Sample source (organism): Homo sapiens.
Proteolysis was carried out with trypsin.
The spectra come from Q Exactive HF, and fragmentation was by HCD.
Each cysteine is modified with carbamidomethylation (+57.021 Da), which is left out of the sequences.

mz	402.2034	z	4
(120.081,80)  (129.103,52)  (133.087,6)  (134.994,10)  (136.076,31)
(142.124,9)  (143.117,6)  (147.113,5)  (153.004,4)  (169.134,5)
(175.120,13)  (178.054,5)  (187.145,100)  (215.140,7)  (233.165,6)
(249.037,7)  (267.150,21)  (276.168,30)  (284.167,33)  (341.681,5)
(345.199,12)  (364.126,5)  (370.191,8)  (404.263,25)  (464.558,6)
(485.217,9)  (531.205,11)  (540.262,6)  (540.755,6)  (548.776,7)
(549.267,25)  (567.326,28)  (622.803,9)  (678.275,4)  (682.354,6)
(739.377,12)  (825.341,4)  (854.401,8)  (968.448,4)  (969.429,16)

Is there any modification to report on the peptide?
Yes: deamidation on N9.

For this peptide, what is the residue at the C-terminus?
Arginine [R].

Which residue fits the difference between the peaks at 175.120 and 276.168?
The gap equals 101.048 and corresponds to threonine (T), which has a residue mass of 101.048.

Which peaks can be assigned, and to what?
187.145 -> a2 | 120.081 -> imm(F) | 284.167 -> y4++ | 136.076 -> imm(Y) | 276.168 -> y2 | 567.326 -> y4 | 404.263 -> y3 | 549.267 -> y9++ | 969.429 -> y8 | 175.120 -> y1 | 739.377 -> y6 | 622.803 -> y10++ | 485.217 -> y8++ | 854.401 -> y7 | 370.191 -> y6++ | 215.140 -> b2 | 464.558 -> y11+++ | 540.262 -> y9-H2O++ | 540.755 -> y9-NH3++ | 682.354 -> y5 | 341.681 -> y5++

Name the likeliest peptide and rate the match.
TIFFKDDGN[Deamidated]YKTR (confidence 99%)

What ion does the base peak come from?
That peak, m/z 187.145, is a2: the first 2 residues (TI), charge 1+, minus CO.

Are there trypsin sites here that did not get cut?
Yes: after K5 and K11 (2 in all).

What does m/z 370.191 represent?
You are looking at y6++ at m/z 370.191, which corresponds to the last 6 residues (GNYKTR), charge 2+.

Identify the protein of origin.
Green fluorescent protein (GFP, P42212, Aequorea victoria), residues 97 to 109.